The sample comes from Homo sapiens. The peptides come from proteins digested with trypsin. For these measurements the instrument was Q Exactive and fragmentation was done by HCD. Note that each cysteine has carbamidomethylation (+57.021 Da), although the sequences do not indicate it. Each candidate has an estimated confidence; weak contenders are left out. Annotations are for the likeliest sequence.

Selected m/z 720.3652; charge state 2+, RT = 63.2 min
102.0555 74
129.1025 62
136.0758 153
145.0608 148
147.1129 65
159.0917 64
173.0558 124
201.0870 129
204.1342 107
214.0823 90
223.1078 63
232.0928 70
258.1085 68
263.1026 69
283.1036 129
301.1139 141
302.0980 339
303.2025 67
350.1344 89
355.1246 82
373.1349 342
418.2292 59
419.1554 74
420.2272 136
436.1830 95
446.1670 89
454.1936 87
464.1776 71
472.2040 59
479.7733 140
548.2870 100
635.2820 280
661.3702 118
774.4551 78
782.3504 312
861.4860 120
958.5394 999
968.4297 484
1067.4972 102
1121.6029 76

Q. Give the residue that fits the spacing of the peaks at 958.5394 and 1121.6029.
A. Delta = 163.0635; match: tyrosine (Y) (residue mass 163.0633).

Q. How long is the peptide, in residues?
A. 13 residues long.

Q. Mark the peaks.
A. 147.1129 y(1), 420.2272 y(3), 548.2870 y(4), 661.3702 y(5), 774.4551 y(6), 861.4860 y(7), 958.5394 y(8), 479.7733 y(8)++, 1121.6029 y(9), 145.0608 b(2), 232.0928 b(3), 129.1025 y(1)-H2O, 214.0823 b(3)-H2O, 301.1139 b(4)-H2O, 464.1776 b(5)-H2O, 136.0758 Imm-Y

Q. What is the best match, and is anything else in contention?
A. {"SGSSYPSLLQCLK": "99%"}